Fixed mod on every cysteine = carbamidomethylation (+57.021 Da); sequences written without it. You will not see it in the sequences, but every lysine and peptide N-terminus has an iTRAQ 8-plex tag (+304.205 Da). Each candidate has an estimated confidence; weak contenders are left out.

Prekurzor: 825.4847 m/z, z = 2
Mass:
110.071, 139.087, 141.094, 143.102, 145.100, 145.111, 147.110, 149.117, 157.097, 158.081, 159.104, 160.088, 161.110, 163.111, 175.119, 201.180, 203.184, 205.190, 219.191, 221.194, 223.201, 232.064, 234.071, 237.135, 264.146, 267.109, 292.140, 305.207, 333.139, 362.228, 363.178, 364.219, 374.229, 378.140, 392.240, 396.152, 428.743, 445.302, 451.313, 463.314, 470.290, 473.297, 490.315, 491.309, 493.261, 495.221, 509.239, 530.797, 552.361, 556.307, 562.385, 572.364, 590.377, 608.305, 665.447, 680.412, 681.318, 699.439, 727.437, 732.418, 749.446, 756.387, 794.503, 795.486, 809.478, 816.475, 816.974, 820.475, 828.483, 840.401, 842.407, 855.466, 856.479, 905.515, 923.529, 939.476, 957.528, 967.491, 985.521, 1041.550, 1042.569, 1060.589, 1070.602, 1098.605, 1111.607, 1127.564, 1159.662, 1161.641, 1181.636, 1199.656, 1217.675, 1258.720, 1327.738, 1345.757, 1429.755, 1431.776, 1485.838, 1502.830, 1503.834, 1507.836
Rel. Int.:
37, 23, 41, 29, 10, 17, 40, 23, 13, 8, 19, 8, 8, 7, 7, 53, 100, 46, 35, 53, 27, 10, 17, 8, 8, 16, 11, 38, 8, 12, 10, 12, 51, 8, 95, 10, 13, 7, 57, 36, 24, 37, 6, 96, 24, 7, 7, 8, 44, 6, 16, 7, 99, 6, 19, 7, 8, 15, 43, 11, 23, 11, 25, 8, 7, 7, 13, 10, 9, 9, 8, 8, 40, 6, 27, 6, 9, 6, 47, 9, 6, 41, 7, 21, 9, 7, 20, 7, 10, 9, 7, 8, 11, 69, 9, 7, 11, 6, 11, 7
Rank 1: SVVHEEITK
Est. probability: 0.99
PTMs: only the fixed ones
Matched intensity: 47%
Bond coverage: 8 of 8
Fragment annotation: 451.313 y1, 552.361 y2, 665.447 y3, 923.529 y5, 1060.589 y6, 530.797 y6^2+, 1159.662 y7, 1258.720 y8, 392.240 b1, 491.309 b2, 590.377 b3, 727.437 b4, 364.219 b4^2+, 856.479 b5, 428.743 b5^2+, 985.521 b6, 493.261 b6^2+, 1098.605 b7, 1199.656 b8, 905.515 y5-H2O, 1042.569 y6-H2O, 473.297 b2-H2O, 572.364 b3-H2O, 1181.636 b8-H2O, 463.314 a2, 562.385 a3, 699.439 a4, 828.483 a5, 957.528 a6, 1070.602 a7, 816.475 parent-H2O^2+, 816.974 parent-NH3^2+, 237.135 int VH, 267.109 int HE, 378.140 int HEE-H2O, 396.152 int HEE, 110.071 Imm-H

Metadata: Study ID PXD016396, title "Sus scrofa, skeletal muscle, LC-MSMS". The sample is from Sus scrofa domesticus. Recorded for this sample: run type: fraction series; strain: Duroc x Landrace x Large White crossbred; material: longissimus dorsi skeletal muscle; multiplexed diets: control (1.31% lysine), lysine deficiency (0.83% lysine), lysine rescue, pooled reference; fraction: 8. Peptides were produced with trypsin as the protease. Precursors were fragmented using HCD; instrument: Orbitrap Fusion.